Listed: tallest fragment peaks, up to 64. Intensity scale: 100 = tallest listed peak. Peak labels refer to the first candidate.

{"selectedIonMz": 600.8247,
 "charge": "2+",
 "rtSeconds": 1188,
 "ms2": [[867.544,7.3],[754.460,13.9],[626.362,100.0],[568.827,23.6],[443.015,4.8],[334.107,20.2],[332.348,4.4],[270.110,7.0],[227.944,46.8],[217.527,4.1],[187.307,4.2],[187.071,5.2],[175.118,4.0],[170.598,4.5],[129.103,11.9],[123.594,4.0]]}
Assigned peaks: y1 = 175.12, y6 = 626.36, y7 = 754.46, y8 = 867.54, b2 = 187.07, b3 = 334.11, b3-CH4SO = 270.11, prec-CH4SO(2+) = 568.83
Peptide call: DAM[Oxidation]LKPAPVSR
Confidence in the match: near certain, 99%
Close rivals: nothing close
Elemental formula: C51H89N15O16S
Error: +1.3 ppm
Matched intensity: 68%
Cleavages seen: 5 of 10
Order not fixed by the main ion series: D1-A2, P6-S10

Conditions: The study's record names Mus musculus and Heterocephalus glaber. Tissue homogenized in RIPA, SDS-PAGE, gel bands (22-65 kDa) excised, reduced, alkylated, trypsin digested, StageTip cleanup; nanoLC C18 on Orbitrap Exploris 480 with FAIMS (-40/-60 V), DDA top 12. Recorded for this sample: extract: in-gel tryptic digest. The proteins underwent trypsin digestion. Fragmentation was carried out by HCD, with Orbitrap Exploris 480 as the instrument.